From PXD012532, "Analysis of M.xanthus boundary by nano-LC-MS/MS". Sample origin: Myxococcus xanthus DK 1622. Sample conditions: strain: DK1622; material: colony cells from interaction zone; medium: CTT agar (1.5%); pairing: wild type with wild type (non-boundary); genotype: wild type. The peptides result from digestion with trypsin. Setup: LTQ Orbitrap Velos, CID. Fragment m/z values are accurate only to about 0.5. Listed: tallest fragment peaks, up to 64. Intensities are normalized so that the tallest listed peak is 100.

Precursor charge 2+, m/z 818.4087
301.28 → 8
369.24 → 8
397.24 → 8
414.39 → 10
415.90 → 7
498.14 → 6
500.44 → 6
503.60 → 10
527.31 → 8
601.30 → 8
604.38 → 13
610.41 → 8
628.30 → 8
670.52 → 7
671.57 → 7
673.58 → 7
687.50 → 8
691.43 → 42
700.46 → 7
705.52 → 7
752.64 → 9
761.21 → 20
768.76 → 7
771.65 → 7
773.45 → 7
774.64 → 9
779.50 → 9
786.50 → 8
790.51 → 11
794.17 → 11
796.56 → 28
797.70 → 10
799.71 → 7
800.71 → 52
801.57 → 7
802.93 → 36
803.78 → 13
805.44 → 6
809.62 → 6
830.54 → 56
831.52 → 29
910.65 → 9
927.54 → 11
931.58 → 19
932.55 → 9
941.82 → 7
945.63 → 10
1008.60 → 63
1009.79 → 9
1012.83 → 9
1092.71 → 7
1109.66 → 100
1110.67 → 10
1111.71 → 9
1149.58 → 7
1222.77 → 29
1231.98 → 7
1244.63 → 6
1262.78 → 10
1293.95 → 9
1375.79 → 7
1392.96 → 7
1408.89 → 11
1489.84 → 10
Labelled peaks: [(397.24, "b4-NH3"), (414.39, "b4"), (503.60, "y4"), (527.31, "b5"), (604.38, "y5"), (610.41, "b6-H2O"), (628.30, "b6"), (673.58, "y6-H2O"), (691.43, "y6"), (786.50, "a7"), (796.56, "b7-H2O"), (797.70, "b7-H2O M+1"), (805.44, "y7-NH3"), (809.62, "precursor-H2O²⁺"), (927.54, "b8-H2O"), (945.63, "b8"), (1008.60, "y8"), (1009.79, "y8 M+1"), (1092.71, "y9-NH3"), (1109.66, "y9"), (1110.67, "y9 M+1"), (1222.77, "y10"), (1244.63, "b11-H2O"), (1262.78, "b11"), (1293.95, "y11"), (1375.79, "b12"), (1408.89, "y12"), (1489.84, "b13")]
Candidate: LNDALTWMSTELNK
Conf.: 0.99
Modified residues: none | Elemental formula: C71H114N18O24S | Monoisotopic mass: 1634.7974 Da | Precursor mass error: +3.3 ppm | Backbone bonds with an ion: 11 of 13 | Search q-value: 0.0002 | Protein's organism: Myxococcus xanthus | Order not fixed by the main ion series: L1-N2, W7-M8